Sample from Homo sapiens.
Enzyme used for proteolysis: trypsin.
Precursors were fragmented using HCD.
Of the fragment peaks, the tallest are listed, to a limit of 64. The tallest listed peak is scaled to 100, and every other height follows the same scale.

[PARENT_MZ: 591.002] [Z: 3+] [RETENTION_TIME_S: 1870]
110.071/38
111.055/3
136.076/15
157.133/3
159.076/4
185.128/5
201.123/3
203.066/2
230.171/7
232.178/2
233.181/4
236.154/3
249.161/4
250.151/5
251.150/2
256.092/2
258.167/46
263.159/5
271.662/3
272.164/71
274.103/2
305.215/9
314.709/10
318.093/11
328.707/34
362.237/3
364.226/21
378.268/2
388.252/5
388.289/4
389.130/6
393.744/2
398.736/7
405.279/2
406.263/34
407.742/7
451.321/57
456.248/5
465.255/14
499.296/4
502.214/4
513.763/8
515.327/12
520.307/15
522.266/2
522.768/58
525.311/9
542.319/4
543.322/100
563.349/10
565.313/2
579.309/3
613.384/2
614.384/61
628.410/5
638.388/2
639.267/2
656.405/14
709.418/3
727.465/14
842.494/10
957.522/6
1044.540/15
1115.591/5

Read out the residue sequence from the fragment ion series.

Precursor (3+) at m/z 591.002: neutral mass 1769.984 Da.

y ions read from the C-terminal end; the starting point is water plus a proton (19.018):
y1 451.321: +432.303 = K(+304.21)
y2 614.384: +163.063 = Y
y3 727.465: +113.081 = L/I
y4 842.494: +115.029 = D
y5 957.522: +115.028 = D
y7 1115.591: +158.069 = a gap that could be A + S, or G + T
Remaining mass between the last y ion and MH+: 655.40 = an open gap

b series, read from the N-terminus, starting from a proton (1.007):
b1 406.263: +405.256 = T with the terminal +304.21
b2 543.322: +137.059 = H
b3 656.405: +113.083 = L/I

Partial sequence: (tmtpro)-THL{158.069}DDLYK(tmtpro). Leu and Ile weigh the same, so both are written L.

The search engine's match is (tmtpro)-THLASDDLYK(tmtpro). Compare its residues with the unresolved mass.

AS accounts for the 158.069 gap (calc. 158.069).
The peptide's calculated mass is 1769.981 Da.

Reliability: 99%
Ions assigned: H immonium (110.07), Y immonium (136.08), int. LA-CO (157.13), int. AS (159.08), int. LA (185.13), int. SD (203.07), int. HL (251.15), int. ASD-H2O (256.09), b2-H2O++ (263.16), b2++ (272.16), int. ASD (274.10), tag ion (305.22), int. SDD (318.09), b3++ (328.71), b4++ (364.23), a1 (378.27), int. ASDD (389.13), b5-H2O++ (398.74), b1 (406.26), b5++ (407.74), y1 (451.32), b6-H2O++ (456.25), b6++ (465.26), b7-H2O++ (513.76), a2 (515.33), b7++ (522.77), b2-H2O (525.31), b2 (543.32), b8++ (579.31), y2 (614.38), a3 (628.41), b3 (656.41), y3 (727.47), y4 (842.49), y5 (957.52), y7 (1115.59)